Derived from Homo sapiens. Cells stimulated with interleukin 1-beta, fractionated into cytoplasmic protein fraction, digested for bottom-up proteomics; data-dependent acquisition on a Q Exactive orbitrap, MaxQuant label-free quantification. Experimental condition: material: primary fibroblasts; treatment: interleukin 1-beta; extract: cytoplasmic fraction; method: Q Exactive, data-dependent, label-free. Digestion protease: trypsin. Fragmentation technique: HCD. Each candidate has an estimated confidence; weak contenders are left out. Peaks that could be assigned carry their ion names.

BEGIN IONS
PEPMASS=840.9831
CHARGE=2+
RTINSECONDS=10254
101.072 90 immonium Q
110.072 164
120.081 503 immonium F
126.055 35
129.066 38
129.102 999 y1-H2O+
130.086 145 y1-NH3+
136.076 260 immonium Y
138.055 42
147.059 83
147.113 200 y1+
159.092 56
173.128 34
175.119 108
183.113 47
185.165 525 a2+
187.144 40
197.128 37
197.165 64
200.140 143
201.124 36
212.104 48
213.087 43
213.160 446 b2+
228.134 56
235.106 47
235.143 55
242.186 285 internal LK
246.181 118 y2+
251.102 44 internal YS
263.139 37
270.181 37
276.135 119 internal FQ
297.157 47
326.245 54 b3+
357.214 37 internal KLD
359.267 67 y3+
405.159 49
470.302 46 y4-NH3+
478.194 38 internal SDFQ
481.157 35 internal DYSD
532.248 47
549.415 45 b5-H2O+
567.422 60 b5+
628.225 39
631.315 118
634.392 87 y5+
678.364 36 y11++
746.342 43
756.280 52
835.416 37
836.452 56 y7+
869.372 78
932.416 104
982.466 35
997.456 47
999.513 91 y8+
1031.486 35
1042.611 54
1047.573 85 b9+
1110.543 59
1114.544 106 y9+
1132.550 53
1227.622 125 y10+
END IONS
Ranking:
1. VILKLDYSDFQIVK | 0.99
Modified residues: none; Precursor error: +1.1 ppm; Matched intensity: 69%; Backbone bonds with an ion: 10 of 13; Protein match: Acylphosphatase-1 (ACYP1, P07311); Organism: Homo sapiens; Precursor neutral mass: 1679.952 Da; Order taken from the database: V1-I2, S8-D9, F10-Q11